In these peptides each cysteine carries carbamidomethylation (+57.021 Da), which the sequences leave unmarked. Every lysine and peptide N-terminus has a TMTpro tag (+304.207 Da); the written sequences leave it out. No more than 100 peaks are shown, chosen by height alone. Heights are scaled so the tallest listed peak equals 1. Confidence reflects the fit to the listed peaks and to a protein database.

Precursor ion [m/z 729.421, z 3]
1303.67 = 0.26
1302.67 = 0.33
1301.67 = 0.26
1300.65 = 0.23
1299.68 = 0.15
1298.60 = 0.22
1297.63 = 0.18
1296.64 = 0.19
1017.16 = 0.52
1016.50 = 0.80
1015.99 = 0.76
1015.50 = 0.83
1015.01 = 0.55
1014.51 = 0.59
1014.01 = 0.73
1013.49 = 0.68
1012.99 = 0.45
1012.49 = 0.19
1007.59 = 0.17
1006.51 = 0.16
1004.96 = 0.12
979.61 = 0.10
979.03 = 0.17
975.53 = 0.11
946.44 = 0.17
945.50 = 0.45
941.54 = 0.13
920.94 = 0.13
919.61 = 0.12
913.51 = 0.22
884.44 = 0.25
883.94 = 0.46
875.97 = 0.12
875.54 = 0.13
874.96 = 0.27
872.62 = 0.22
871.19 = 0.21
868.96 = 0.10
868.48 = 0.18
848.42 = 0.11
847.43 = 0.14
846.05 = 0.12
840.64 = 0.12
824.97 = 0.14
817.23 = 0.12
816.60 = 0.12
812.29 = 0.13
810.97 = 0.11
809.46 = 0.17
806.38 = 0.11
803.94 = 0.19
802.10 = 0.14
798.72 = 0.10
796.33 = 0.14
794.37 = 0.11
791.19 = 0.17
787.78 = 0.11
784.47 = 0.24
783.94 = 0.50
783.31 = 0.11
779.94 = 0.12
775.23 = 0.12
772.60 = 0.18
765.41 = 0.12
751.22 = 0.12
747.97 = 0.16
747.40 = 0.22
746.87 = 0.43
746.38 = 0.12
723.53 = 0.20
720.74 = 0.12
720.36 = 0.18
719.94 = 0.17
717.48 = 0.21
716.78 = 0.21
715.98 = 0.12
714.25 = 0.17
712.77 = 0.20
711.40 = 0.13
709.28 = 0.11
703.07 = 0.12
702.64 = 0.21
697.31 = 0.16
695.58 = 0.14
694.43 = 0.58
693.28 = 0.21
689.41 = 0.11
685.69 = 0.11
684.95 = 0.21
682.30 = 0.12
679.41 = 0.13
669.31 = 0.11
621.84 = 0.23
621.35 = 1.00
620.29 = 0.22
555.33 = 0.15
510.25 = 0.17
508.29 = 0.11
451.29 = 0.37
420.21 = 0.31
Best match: DSLPLDKDNEK (99%)
Modifications: only the fixed ones
Chemical formula: C77[13C]21H163N17[15N]6O31
Explained intensity: 24%
Bond coverage: 9 of 10
Labelled peaks: b1+ = 420.21; y1+ = 451.29; b3+ = 620.29; y5++ = 621.35; b7++ or a4+ = 689.41; y3+ = 694.43; y3+ iso1 = 695.58; b4+ = 717.48; b8++ = 746.87; y8++ = 783.94; b9++ = 803.94; y4+ = 809.46; y9++ = 840.64; b10++ = 868.48; y10++ = 883.94; b6+ = 945.50; b6+ iso1 = 946.44

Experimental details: In terms of species, the sample is from Macaca mulatta. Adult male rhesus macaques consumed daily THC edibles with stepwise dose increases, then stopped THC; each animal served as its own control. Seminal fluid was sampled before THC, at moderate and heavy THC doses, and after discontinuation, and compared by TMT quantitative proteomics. Sample conditions: run type: fraction series; material: seminal fluid; mixed conditions: pre-THC, moderate THC, heavy THC and post-discontinuation samples plus pooled reference. The proteins were cleaved with trypsin. The experiment used Orbitrap Fusion as its mass spectrometer. The fragment scans are low resolution (about ±0.5 m/z).